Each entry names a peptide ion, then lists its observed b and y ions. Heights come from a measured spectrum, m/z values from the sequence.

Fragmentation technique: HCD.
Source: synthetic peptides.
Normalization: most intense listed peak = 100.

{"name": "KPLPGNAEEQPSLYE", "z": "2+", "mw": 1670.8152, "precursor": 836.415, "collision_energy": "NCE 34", "m_z": [148.06,226.15,311.12,339.24,404.22,424.21,436.29,468.74,493.31,532.77,581.30,608.29,624.81,678.39,736.35,762.89,807.44,936.48,1064.54,1248.62,1361.71], "h": [24,19,100,43,3,5,2,10,3,21,7,34,10,14,2,4,25,37,87,11,13], "ann": ["y1","b2","y2","b3","b8 2+","y3","b4","b9 2+","b5","b10 2+","b11 2+","y5","b12 2+","b7","y6","b14 2+","b8","b9","b10","b12","b13"]}

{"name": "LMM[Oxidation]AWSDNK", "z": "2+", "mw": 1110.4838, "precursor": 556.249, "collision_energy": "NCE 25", "m_z": [147.11,245.13,261.16,376.18,392.17,434.19,463.21,499.71,649.29,720.33,736.32,851.34,867.37,998.41], "h": [5,32,20,6,23,30,32,47,39,54,2,4,100,14], "ann": ["y1","b2","y2","y3","b3","y7 2+","y4","y8 2+","y5","y6","b6","b7","y7","y8"]}

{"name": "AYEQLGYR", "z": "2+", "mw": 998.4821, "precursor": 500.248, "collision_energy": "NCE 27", "m_z": [175.12,235.11,318.68,338.18,364.15,383.20,395.20,464.73,492.21,508.29,605.29,636.35,765.39,928.45], "h": [8,48,1,7,9,4,57,11,6,39,3,50,100,4], "ann": ["y1","b2","y5 2+","y2","b3","y6 2+","y3","y7 2+","b4","y4","b5","y5","y6","y7"]}